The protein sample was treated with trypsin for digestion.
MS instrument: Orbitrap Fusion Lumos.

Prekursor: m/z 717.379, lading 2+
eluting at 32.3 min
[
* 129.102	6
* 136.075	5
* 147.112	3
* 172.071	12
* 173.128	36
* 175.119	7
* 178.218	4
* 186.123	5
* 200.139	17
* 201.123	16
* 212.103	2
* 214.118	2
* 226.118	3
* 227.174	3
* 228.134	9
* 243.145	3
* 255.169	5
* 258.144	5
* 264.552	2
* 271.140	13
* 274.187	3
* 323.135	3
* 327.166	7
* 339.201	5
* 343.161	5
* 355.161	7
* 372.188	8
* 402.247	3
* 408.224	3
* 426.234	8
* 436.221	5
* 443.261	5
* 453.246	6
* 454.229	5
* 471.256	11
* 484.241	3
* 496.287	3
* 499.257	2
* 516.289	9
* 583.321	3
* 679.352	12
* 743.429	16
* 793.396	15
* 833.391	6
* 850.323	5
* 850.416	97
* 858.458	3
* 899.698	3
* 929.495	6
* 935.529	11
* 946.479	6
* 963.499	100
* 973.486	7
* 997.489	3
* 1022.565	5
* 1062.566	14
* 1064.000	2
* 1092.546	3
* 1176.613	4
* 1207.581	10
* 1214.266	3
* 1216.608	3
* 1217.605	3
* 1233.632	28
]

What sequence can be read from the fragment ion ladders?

The precursor has m/z 717.379 and charge 2+, which gives a neutral mass of 1432.743 Da.

Reading from the C-terminal end, the y series starts at water plus a proton (19.018):
y1 175.119: +156.101 = R
y2 274.187: +99.068 = V
y3 402.247: +128.060 = Q
y4 516.289: +114.042 = N
y5 679.352: +163.063 = Y
y6 793.396: +114.044 = N
y7 850.416: +57.020 = G
y8 963.499: +113.083 = L/I
y9 1062.566: +99.067 = V
y10 1176.613: +114.047 = N
y11 1233.632: +57.019 = G
The whole peptide (MH+) lies 200.12 above the last y ion, matching maybe L/I + S, or T + V; order not shown

Start at 1.007 (a proton) and follow the b series from the N-terminus:
b2 201.123: +200.116 = maybe L/I + S, or T + V; order not shown
b3 258.144: +57.021 = G
b4 372.188: +114.044 = N
b5 471.256: +99.068 = V

So far the sequence reads {200.116}GNVLGNYNQVR, with masses in place of the unread parts. Any L could be I.

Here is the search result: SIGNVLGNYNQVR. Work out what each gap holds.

SI weighs 200.116, for the gap of 200.116.
Whole peptide: calculated 1432.742 Da, measured 1432.743.

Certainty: firm
Marked peaks: y8 963.499, y7 850.416, a2 173.128, y11 1233.632, int(QV-CO) 200.139, b2 201.123, y6 793.396, y9 1062.566, int(GNV) 271.140, y5 679.352, int(GN) 172.071, b5 471.256, y4 516.289, int(QV) 228.134, b4 372.188, b4-NH3 355.161, y1 175.119, y7-NH3 833.391, y8-NH3 946.479, b5-H2O 453.246, int(NV-CO) 186.123, Y immonium 136.075, b5-NH3 454.229, b3 258.144, a5 443.261, y10 1176.613, y2 274.187, y11-NH3+i 1217.605, y11-NH3 1216.608, y3 402.247, y4-NH3 499.257, int(NV) 214.118